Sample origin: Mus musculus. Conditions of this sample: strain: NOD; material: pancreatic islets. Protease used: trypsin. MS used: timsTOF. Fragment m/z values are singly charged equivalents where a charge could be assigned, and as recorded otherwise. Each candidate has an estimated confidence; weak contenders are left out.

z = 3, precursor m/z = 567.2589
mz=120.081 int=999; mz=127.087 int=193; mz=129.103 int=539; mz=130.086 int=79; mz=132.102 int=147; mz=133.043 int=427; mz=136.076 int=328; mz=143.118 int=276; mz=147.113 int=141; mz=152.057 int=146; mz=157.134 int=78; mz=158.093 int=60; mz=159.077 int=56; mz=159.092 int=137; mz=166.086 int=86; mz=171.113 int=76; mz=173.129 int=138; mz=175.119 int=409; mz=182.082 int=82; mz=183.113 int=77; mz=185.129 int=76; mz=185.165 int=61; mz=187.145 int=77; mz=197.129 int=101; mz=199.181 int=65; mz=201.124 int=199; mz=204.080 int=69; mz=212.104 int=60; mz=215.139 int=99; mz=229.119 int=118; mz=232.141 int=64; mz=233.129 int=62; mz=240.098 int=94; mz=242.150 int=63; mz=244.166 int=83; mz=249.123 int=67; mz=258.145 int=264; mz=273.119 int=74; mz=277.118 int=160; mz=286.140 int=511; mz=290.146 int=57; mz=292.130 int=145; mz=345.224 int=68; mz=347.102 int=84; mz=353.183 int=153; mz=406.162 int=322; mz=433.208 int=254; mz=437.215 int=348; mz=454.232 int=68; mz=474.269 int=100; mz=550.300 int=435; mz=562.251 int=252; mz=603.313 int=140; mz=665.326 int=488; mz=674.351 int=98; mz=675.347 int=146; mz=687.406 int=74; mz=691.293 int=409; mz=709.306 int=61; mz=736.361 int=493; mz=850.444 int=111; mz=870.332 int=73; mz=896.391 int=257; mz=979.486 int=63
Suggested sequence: [Carbamidomethyl]-VEFEELC[Carbamidomethyl]ADLFDR
Confidence: favoured
Ions assigned:
120.081 imm(F)
129.103 a1
286.140 b2
736.361 y6
665.326 y5
550.300 y4
133.043 imm(C(cam))
175.119 y1
691.293 b5
437.215 y3
406.162 int. EFE
258.145 a2
896.391 y7
433.208 b3
562.251 b4
201.124 int. DL-28
277.118 int. EF
229.119 int. DL
347.102 int. C[Carbamidomethyl]AD
273.119 y2-17
249.123 int. EF-28
158.093 y1-17
290.146 y2